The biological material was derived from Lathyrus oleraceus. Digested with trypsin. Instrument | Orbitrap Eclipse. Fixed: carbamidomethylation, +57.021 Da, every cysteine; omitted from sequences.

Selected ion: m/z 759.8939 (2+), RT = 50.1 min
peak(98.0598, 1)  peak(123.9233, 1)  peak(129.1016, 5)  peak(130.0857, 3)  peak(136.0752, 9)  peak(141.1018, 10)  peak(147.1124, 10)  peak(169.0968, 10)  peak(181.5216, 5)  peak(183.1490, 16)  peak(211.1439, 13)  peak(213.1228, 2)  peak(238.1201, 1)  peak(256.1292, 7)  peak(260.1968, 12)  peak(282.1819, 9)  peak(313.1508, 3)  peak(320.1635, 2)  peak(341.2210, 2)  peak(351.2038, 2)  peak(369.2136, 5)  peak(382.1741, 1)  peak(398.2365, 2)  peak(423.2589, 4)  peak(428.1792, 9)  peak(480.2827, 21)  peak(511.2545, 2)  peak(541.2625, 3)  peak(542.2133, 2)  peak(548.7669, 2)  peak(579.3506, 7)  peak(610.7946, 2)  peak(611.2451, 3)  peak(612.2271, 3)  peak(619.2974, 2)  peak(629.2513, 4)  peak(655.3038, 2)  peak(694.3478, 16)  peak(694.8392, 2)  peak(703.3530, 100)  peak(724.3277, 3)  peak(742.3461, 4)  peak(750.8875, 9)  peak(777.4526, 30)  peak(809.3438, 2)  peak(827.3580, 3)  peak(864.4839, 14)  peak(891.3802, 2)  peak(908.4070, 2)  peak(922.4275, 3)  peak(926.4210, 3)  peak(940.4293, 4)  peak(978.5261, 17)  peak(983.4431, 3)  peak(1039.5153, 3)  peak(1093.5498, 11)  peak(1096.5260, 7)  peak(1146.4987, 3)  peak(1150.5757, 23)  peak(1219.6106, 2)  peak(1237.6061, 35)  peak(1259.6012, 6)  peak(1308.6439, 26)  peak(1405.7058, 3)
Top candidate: LPASGDNSPTVGYIK
Chance of being right: 99%
Close rivals: none close
Formula: C67H107N17O23 | Matched intensity: 91% | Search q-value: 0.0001 | Residues the ladder does not order: P9-T10
Matched peaks: 147.1124 (y1+), 260.1968 (y2+), 423.2589 (y3+), 480.2827 (y4+), 579.3506 (y5+), 777.4526 (y7+), 864.4839 (y8+), 978.5261 (y9+), 1093.5498 (y10+), 1150.5757 (y11+), 1237.6061 (y12+), 1308.6439 (y13+), 1405.7058 (y14+), 703.3530 (y14++), 211.1439 (b2+), 282.1819 (b3+), 369.2136 (b4+), 541.2625 (b6+), 655.3038 (b7+), 742.3461 (b8+), 940.4293 (b10+), 1039.5153 (b11+), 1096.5260 (b12+), 1259.6012 (b13+), 129.1016 (y1-H2O+), 130.0857 (y1-NH3+), 610.7946 (y12-NH3++), 694.3478 (y14-H2O++), 694.8392 (y14-NH3++), 351.2038 (b4-H2O+), 724.3277 (b8-H2O+), 922.4275 (b10-H2O+), 183.1490 (a2+), 341.2210 (a4+), 750.8875 (p-H2O++), 141.1018 (internal-PA-CO), 169.0968 (internal-PA), 238.1201 (internal-PAS-H2O), 256.1292 (internal-PAS), 313.1508 (internal-PASG), 320.1635 (internal-VGY), 428.1792 (internal-PASGD), 136.0752 (imm(Y))